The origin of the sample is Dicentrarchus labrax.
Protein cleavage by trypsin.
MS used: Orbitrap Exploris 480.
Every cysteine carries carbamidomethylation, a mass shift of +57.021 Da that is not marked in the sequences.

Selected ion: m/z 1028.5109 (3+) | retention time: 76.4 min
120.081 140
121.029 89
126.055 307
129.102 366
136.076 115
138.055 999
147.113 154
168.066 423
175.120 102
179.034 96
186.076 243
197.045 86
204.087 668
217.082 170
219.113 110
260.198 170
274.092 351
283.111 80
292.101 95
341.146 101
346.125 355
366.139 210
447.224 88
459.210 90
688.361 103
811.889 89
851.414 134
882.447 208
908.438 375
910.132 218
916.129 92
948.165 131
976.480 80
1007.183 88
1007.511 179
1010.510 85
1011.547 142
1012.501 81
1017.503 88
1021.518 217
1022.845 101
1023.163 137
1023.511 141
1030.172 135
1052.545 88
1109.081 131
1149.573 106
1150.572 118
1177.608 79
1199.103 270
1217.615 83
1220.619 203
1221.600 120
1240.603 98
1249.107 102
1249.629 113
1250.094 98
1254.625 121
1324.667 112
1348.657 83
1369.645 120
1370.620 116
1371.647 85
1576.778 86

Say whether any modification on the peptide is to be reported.
Yes, report oxidation on M12.

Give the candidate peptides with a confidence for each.
SEELKTSLEQSM[+15.9949]KDLQAQLGPYTDDLK, 99%

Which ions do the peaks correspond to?
y(8) at 908.438 | y(1)-H2O at 129.102 | b(3) at 346.125 | y(9) at 1021.518 | y(11) at 1220.619 | b(2) at 217.082 | y(2) at 260.198 | y(1) at 147.113 | y(7) at 851.414 | y(10) M+1 at 1150.572 | imm(Y) at 136.076 | y(10) at 1149.573 | b(6) at 688.361 | y(22)²⁺ at 1249.107 | precursor-NH3³⁺ at 1022.845 | y(22)-NH3²⁺ at 1240.603 | b(4) at 459.210 | b(14)²⁺ at 811.889 | b(9) at 1017.503 | y(14) at 1576.778 | y(12) at 1348.657

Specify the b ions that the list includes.
b2, b3, b4, b6, b9 and b14.

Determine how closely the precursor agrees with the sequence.
+3.0 ppm, based on a calculated m/z of 1028.5078.

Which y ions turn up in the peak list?
y1, y2, y7, y8, y9, y10, y11, y12, y14 and y22.

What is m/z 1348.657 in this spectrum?
It is y(12) at m/z 1348.657: the last 12 residues (QAQLGPYTDDLK), charge 1+.